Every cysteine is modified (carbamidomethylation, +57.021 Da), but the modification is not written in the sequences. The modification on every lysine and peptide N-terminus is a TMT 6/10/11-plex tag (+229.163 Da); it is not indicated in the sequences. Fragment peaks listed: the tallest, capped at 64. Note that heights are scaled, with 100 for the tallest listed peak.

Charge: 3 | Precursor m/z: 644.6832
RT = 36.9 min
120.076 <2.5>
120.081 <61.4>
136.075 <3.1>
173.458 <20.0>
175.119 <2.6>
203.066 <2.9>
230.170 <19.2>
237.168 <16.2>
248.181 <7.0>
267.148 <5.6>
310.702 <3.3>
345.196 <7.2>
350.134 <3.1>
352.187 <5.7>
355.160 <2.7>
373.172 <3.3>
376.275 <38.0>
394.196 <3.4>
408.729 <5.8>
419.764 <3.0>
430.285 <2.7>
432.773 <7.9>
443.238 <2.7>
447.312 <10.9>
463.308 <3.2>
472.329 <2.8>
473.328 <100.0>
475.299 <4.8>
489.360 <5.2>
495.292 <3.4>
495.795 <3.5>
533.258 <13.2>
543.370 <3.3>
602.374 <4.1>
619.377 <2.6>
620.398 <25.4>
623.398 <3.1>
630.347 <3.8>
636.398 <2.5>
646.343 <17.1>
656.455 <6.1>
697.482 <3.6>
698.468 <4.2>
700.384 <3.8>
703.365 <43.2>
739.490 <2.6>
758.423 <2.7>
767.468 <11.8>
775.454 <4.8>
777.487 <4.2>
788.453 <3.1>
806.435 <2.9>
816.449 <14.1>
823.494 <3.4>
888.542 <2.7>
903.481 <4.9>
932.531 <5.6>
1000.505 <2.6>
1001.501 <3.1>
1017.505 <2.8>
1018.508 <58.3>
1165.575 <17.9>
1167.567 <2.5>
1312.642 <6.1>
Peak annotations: [(376.275, "y1 +K"), (473.328, "y2 +P"), (237.168, "y2++"), (620.398, "y3 +F"), (310.702, "y3++"), (767.468, "y4 +F"), (345.196, "b1 +N[Deamidated]"), (533.258, "b3 +GM"), (646.343, "b4 +I"), (703.365, "b5 +G"), (816.449, "b6 +L"), (903.481, "b7 +S"), (1018.508, "b8 +D"), (1165.575, "b9 +F"), (1312.642, "b10 +F"), (1000.505, "b8-H2O"), (788.453, "a6"), (203.066, "int. SD"), (350.134, "int. SDF"), (373.172, "int. GLSD"), (120.081, "Imm-F"), (230.170, "tag ion"), (1001.501, "b8-H2O iso1")]
ID: N[Deamidated]GMIGLSDFFFPK
How sure: 0.99
PTMs: deamidation on N1; Formula: C86[13C]8H140N16[15N]2O23S; Intensity explained: 73%; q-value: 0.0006; Protein's organism: Homo sapiens; Precursor neutral mass: 1931.028 Da; Order not shown by the fragments: G2-M3

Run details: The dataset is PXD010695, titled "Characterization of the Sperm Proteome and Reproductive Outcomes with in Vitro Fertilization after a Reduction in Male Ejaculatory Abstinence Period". Sample: Homo sapiens. Sample conditions: material: sperm from semen; clinical group: normal. The proteins were cleaved with trypsin. Acquisition details: instrument Orbitrap Fusion, fragmentation HCD.